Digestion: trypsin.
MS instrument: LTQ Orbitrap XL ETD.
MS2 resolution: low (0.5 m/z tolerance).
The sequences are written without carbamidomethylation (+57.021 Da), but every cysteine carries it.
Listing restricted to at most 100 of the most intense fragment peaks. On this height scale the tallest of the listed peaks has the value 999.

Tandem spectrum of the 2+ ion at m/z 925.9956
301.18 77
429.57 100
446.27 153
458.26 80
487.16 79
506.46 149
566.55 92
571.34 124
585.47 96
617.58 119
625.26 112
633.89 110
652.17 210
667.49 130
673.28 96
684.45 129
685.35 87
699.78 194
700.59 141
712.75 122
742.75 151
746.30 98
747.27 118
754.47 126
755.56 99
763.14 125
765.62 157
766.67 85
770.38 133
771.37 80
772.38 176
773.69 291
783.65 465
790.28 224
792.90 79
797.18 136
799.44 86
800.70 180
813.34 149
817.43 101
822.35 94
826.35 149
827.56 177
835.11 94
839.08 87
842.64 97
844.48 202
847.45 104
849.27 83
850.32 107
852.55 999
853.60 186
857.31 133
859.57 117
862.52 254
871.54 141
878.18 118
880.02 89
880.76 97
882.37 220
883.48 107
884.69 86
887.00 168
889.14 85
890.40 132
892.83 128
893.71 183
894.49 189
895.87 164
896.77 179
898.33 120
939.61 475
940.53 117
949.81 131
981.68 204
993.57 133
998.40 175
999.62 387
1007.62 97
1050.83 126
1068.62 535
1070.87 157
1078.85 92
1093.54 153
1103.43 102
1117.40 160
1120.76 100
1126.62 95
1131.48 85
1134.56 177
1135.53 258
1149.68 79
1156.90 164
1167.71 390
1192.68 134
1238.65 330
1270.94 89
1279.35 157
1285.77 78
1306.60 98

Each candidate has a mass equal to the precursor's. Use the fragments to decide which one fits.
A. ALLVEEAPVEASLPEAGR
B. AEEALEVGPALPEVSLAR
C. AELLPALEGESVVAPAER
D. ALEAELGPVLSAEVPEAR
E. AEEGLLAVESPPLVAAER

Choice E (AEEGLLAVESPPLVAAER). Tally of matched b and y ions: 2 for A, 9 for B, 4 for C, 9 for D and 13 for E.

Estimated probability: 99%
Interpreted peaks:
- y4, 446.27
- b7, 684.45
- b8, 783.65
- y8, 852.55
- y8 13C, 853.60
- b9-H2O, 894.49
- y9, 939.61
- y9 13C, 940.53
- b10, 999.62
- y10, 1068.62
- y11-H2O, 1149.68
- y11, 1167.71
- y12, 1238.65